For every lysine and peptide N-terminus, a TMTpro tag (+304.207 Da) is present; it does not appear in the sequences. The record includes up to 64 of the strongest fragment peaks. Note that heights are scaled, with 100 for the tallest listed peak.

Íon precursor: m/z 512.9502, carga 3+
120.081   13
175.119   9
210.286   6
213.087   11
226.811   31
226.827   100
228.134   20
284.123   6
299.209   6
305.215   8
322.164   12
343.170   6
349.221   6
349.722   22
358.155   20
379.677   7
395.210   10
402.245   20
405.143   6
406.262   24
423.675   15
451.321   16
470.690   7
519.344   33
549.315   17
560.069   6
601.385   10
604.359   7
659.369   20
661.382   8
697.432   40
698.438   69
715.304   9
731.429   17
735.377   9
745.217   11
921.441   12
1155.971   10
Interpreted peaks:
ion	m/z
b2	519.344
b1	406.262
internal-GVA	228.134
y4	402.245
b4	731.429
y5	549.315
immonium F	120.081
y9	921.441
y1	175.119
y7	735.377
cleaved tag	305.215
internal-PDA	284.123
Call: TLPDADAFGVAR [99%]
PTMs: only the fixed ones
Calculated monoisotopic mass: 1535.8268 Da
Precursor mass error: +1.3 ppm
Intensity explained: 28%
Cleavages seen: 8 of 11
Measured neutral mass: 1535.829 Da

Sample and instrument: Digestion enzyme: trypsin. Data acquired on Orbitrap Fusion Lumos.